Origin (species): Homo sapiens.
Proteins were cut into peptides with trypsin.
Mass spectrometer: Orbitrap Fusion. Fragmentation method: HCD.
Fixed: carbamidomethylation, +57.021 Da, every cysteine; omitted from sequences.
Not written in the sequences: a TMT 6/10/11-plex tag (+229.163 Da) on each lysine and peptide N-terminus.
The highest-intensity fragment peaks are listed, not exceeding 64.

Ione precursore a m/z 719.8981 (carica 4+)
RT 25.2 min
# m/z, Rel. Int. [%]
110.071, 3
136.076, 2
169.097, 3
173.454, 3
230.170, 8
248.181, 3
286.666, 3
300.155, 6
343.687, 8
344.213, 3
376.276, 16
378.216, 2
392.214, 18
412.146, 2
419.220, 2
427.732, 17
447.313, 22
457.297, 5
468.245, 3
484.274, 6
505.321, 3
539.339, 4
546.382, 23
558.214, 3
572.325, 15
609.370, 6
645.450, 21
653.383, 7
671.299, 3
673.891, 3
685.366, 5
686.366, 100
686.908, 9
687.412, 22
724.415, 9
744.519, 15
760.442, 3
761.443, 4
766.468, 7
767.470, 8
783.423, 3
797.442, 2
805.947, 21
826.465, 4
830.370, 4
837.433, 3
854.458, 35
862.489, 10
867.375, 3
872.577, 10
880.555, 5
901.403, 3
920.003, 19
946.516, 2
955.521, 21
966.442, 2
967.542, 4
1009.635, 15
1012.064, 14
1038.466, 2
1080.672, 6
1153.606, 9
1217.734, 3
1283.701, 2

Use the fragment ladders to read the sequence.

The neutral mass calculated from the precursor m/z 719.8981 and charge 4+ is 2875.563 Da.

The y series goes from the C-terminus, and its starting value is water plus a proton (19.018):
y1 376.276: +357.258 = K(+229.16)
y2 447.313: +71.037 = A
y3 546.382: +99.069 = V
y4 645.450: +99.068 = V
y5 744.519: +99.069 = V
y6 872.577: +128.058 = Q
y7 1009.635: +137.058 = H
y8 1080.672: +71.037 = A
y9 1217.734: +137.062 = H
Last y -> MH+ (whole peptide): 1658.84 = a gap that this step does not resolve

From the N-terminus, the b series, with one proton (1.007) as its origin:
b1 344.213: +343.206 = N with the terminal +229.16
b2 457.297: +113.084 = L/I
b3 572.325: +115.028 = D
b4 686.366: +114.041 = N
b5 783.423: +97.057 = P
b6 854.458: +71.035 = A
b7 967.542: +113.084 = L/I
b(n) 1153.606: +186.064 = a gap consistent with W, or A + D, or E + G

Across the two ladders, b 1153.606 to the complement of y 1217.734: 506.24 = a gap that this step does not resolve

Result: NLDNPAL[gap 186.064][gap 506.24]HAHQVVVAK, incomplete where a mass is shown. I and L are not distinguished.

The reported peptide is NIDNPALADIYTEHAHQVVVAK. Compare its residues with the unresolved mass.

AD weighs 186.064, for the gap of 186.064.
IYTE weighs 506.238, for the gap of 506.24.
The peptide's calculated mass is 2875.560 Da.

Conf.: 99%
What each peak is:
* 376.28 = y1
* 447.31 = y2
* 546.38 = y3
* 645.45 = y4
* 744.52 = y5
* 872.58 = y6
* 1009.64 = y7
* 505.32 = y7^2
* 1080.67 = y8
* 1217.73 = y9
* 609.37 = y9^2
* 673.89 = y10^2
* 724.42 = y11^2
* 805.95 = y12^2
* 862.49 = y13^2
* 920.00 = y14^2
* 955.52 = y15^2
* 1012.06 = y16^2
* 344.21 = b1
* 457.30 = b2
* 572.33 = b3
* 686.37 = b4
* 783.42 = b5
* 854.46 = b6
* 967.54 = b7
* 1153.61 = b9
* 946.52 = y15-H2O^2
* 837.43 = b6-NH3
* 826.47 = a6
* 169.10 = internal-PA
* 300.16 = internal-LAD
* 468.25 = internal-PALAD
* 110.07 = imm. H
* 136.08 = imm. Y
* 230.17 = intact tag